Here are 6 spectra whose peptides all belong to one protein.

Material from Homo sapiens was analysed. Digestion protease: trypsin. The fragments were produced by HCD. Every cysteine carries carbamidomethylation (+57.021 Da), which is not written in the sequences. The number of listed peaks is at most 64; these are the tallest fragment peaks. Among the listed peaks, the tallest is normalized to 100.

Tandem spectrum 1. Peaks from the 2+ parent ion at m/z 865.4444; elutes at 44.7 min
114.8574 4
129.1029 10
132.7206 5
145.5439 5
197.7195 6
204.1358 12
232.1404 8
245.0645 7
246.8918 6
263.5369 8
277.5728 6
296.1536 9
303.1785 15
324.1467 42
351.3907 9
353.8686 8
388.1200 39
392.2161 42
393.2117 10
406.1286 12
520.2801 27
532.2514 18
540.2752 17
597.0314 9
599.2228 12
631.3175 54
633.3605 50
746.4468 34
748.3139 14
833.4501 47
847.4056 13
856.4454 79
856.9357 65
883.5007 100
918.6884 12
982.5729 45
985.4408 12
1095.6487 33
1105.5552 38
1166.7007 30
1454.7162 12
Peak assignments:
129.1029: y1-18
204.1358: y2
388.1200: b3-18
392.2161: y4
406.1286: b3
520.2801: y5
540.2752: b10-18^2+
633.3605: y6
746.4468: y7
748.3139: b7
833.4501: p-64^2+
847.4056: b8
856.4454: p-18^2+
856.9357: p-17^2+
883.5007: y8
982.5729: y9
1095.6487: y10
1166.7007: y11
Best candidate: EEM[+15.9949]ASALVHILQSTGK (99%)

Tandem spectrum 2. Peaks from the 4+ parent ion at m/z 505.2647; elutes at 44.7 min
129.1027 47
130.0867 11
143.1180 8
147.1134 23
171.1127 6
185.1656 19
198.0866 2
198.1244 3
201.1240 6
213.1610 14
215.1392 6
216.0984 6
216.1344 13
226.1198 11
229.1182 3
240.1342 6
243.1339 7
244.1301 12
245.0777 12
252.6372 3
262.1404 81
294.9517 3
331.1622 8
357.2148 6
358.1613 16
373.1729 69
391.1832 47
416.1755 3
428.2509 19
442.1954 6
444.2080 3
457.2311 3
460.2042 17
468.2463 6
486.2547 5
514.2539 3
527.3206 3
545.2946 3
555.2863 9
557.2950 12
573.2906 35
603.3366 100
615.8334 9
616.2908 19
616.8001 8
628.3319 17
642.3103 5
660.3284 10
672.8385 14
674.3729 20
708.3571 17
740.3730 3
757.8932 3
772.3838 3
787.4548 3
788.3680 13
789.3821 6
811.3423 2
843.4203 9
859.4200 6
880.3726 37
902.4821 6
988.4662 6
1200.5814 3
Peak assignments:
129.1027: y1-18
130.0867: y1-17
143.1180: internal-AV-28
147.1134: y1
171.1127: internal-AV
185.1656: internal-VL-28
198.0866: internal-SQ-18
198.1244: b2-18
201.1240: internal-LS
213.1610: internal-VL
215.1392: internal-EL-28
216.0984: internal-SQ
216.1344: b2
229.1182: internal-DL
243.1339: internal-EL
244.1301: y2-18
245.0777: internal-DE
252.6372: y4^2+
262.1404: y2
331.1622: b3
357.2148: internal-KDL
358.1613: internal-DEL
373.1729: y3-18
391.1832: y3
416.1755: internal-SQAE
428.2509: internal-KDLA
442.1954: b4-18
444.2080: internal-AEKD
457.2311: internal-VLQ[+0.9840]D
460.2042: b4
486.2547: y4-18
545.2946: a5
573.2906: b5
603.3366: y5
615.8334: y11^2+
616.2908: b11^2+
642.3103: b6-18
660.3284: b6
672.8385: b12^2+
674.3729: y6
708.3571: b13^2+
757.8932: b14^2+
787.4548: y7
859.4200: b8
902.4821: y8
988.4662: b9
Best candidate: SKDELSQAEKDLAVLQ[+0.9840]DK (99%)

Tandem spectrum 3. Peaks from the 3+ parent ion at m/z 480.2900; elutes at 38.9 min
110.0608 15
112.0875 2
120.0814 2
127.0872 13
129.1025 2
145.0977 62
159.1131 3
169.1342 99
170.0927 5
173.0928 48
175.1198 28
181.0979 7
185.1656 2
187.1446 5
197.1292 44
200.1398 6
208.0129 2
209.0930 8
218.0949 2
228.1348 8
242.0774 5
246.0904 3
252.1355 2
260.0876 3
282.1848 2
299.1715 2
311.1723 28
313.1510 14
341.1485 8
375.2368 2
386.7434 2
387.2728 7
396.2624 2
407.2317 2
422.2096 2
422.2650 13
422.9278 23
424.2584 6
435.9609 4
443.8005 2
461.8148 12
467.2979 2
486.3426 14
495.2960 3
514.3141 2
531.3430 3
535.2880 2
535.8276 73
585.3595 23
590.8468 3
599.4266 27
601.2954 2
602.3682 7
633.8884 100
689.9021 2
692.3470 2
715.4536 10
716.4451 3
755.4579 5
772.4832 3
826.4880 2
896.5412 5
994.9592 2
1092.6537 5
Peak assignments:
112.0875: immonium R-17
145.0977: a2
169.1342: internal-PV-28
173.0928: b2
175.1198: y1
197.1292: internal-PV
200.1398: internal-NL-28
228.1348: internal-NL
252.1355: b3-18
299.1715: internal-NLA
311.1723: internal-PVN
386.7434: y7^2+
422.2650: y8^2+
422.9278: y12^3+
424.2584: internal-PVNL
495.2960: internal-PVNLA
514.3141: y4-17
531.3430: y4
535.8276: y10^2+
585.3595: y11^2+
602.3682: y5
633.8884: y12^2+
715.4536: y6
755.4579: y7-17
772.4832: y7
826.4880: y8-17
Best candidate: ATPVNLAGLATVRR (99%)

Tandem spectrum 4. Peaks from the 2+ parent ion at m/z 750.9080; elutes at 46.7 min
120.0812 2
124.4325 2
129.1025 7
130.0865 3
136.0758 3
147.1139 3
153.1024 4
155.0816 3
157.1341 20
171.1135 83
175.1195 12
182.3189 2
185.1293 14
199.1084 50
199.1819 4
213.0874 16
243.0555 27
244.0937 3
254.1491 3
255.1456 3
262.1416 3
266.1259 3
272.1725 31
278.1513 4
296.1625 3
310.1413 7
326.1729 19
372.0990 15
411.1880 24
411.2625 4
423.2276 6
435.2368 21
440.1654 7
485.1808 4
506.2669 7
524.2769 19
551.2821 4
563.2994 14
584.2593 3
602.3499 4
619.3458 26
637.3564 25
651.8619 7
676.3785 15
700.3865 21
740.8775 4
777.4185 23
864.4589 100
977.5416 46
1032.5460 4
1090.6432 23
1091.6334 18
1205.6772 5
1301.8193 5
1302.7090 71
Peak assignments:
136.0758: immonium Y
171.1135: a2
175.1195: y1
199.1084: b2
213.0874: internal-PN[+0.9840]
255.1456: y2-17
272.1725: y2
278.1513: b3-18
296.1625: b3
310.1413: internal-PPN[+0.9840]
326.1729: internal-PN[+0.9840]L
411.1880: b4
423.2276: internal-PPN[+0.9840]L
435.2368: y3
506.2669: b5-18
524.2769: b5
563.2994: y4
619.3458: b6-18
637.3564: b6
651.8619: y11^2+
676.3785: y5
700.3865: y12^2+
777.4185: y6
864.4589: y7
977.5416: y8
1090.6432: y9
1302.7090: y11
Best candidate: TPPN[+0.9840]LLSTLQYPR (99%)

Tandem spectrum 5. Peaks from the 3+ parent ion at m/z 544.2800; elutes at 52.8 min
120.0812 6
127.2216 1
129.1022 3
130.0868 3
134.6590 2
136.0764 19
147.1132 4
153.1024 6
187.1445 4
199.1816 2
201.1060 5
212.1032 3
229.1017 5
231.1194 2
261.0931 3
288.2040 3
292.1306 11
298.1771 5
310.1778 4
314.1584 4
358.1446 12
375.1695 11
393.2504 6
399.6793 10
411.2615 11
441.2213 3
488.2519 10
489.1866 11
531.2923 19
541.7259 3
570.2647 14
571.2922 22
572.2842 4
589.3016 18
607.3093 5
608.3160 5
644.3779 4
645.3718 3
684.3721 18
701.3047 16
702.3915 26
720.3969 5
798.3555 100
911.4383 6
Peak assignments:
129.1022: y1-18
130.0868: y1-17
136.0764: immonium Y
147.1132: y1
201.1060: internal-PM-28
229.1017: internal-PM
261.0931: internal-ME
292.1306: b2
310.1778: y2
358.1446: internal-PME
375.1695: b3-18
399.6793: y6^2+
441.2213: y3
488.2519: b4-18
489.1866: internal-PMEM
570.2647: y4
589.3016: b5-18
607.3093: b5
701.3047: y5
702.3915: b6-18
720.3969: b6
798.3555: y6
911.4383: y7
Best candidate: YQTITILPMEMYK (99%)

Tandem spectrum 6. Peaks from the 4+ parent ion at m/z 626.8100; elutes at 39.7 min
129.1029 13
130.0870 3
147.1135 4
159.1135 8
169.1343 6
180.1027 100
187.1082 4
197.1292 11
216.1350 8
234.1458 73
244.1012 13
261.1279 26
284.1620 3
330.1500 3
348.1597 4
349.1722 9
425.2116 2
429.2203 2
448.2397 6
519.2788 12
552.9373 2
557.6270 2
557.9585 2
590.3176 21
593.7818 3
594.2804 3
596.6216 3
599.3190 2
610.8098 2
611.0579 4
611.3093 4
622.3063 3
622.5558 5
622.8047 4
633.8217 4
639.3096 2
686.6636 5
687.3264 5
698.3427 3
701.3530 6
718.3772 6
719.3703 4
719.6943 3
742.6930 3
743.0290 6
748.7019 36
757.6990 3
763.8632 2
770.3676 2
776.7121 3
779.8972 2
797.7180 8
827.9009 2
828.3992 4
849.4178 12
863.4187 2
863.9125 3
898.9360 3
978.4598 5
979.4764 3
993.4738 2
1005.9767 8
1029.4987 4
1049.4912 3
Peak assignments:
129.1029: y1-18
130.0870: y1-17
147.1135: y1
159.1135: internal-SV-28
187.1082: internal-SV
197.1292: b2-64
216.1350: y2-18
234.1458: y2
261.1279: b2
284.1620: b3-64
330.1500: b3-18
348.1597: b3
349.1722: y3
425.2116: y8^2+
429.2203: b4-18
448.2397: y4
519.2788: y5
557.6270: y15^3+
557.9585: y15^3+ isotope
590.3176: y6
593.7818: y11^2+
594.2804: y11^2+ isotope
610.8098: p-64^4+
611.0579: p-64^4+ isotope
611.3093: p-64^4+ 2nd isotope
622.3063: p-18^4+
622.5558: p-17^4+
622.8047: p-17^4+ isotope
686.6636: y18^3+
701.3530: y7-17
718.3772: y7
719.6943: y19^3+
748.7019: y20^3+
757.6990: b20^3+
797.7180: y21^3+
828.3992: b14^2+
849.4178: y8
978.4598: y9
993.4738: b17^2+
1029.4987: y18^2+
1049.4912: y10
Best candidate: LM[+15.9949]SVEEELKKDHAEMQAAVDSK (99%)

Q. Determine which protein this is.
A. Disabled homolog 2-interacting protein (DAB2IP, Q5VWQ8).

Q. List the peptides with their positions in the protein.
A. YQTITILPMEMYK (334-346), EEMASALVHILQSTGK (373-388), ATPVNLAGLATVRR (789-802), TPPNLLSTLQYPR (935-947), SKDELSQAEKDLAVLQDK (1031-1048), LMSVEEELKKDHAEMQAAVDSK (1106-1127).

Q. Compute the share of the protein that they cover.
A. 8% coverage, from 96 of 1189 residues.